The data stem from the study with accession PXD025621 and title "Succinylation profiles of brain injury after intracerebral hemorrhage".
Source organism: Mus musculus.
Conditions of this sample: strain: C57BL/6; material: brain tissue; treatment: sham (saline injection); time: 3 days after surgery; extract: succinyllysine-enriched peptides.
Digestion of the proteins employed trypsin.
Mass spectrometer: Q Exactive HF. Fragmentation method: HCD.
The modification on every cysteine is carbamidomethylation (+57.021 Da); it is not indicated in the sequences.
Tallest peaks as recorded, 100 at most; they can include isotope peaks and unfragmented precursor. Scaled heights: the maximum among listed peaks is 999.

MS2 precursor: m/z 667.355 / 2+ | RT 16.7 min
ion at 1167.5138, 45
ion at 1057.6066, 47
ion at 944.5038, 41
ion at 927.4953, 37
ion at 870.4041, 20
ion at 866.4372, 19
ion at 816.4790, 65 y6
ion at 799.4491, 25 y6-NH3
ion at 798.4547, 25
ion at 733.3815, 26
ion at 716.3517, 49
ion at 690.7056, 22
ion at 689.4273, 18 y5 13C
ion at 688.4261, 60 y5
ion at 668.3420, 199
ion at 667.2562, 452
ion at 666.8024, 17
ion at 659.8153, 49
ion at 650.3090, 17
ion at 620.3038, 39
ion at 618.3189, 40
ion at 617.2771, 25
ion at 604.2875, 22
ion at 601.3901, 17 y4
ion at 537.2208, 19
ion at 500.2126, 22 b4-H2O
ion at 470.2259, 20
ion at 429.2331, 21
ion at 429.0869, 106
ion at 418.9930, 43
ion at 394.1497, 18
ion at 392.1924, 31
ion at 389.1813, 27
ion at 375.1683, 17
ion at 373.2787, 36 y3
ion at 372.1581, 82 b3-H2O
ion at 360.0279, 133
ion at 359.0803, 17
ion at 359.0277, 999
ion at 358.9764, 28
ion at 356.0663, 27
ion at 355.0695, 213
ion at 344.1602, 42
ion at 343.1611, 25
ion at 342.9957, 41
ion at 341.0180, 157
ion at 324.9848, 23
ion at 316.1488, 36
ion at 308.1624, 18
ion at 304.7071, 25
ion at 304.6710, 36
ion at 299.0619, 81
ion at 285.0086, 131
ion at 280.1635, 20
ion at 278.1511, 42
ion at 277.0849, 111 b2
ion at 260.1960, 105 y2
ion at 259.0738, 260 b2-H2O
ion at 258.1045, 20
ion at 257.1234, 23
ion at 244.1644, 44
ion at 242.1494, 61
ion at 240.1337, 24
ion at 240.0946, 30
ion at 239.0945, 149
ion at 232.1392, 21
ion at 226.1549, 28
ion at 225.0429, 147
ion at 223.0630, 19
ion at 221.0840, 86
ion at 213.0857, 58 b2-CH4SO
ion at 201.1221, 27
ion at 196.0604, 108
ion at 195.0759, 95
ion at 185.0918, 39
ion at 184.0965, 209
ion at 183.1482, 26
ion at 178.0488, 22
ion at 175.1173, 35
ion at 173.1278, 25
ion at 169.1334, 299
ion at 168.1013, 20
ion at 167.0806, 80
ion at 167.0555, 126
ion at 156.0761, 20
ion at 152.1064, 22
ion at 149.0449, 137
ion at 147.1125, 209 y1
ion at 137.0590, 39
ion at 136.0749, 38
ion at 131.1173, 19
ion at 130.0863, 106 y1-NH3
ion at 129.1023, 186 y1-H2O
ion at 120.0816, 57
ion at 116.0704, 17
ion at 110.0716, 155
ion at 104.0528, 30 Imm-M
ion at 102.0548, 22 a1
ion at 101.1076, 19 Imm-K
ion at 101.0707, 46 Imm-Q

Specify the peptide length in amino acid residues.
It contains 10 residues.

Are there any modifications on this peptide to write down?
Yes. Present: oxidation on M2 and succinylation on K7.

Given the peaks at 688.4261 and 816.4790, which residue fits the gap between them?
A residue mass of 128.0586, that of glutamine (Q), matches the observed gap of 128.0529.

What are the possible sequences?
EM[Oxidation]LQQSK[Succinyl]ILK
Reliability: 0.99

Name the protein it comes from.
Heat shock protein HSP 90-alpha (Hsp90aa1, P07901), residues 402 to 411; number of other genes with the same peptide: 1.

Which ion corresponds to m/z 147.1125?
Assignment for m/z 147.1125: y1, i.e. the last residue (K), charge 1+.

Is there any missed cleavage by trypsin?
Count: 0.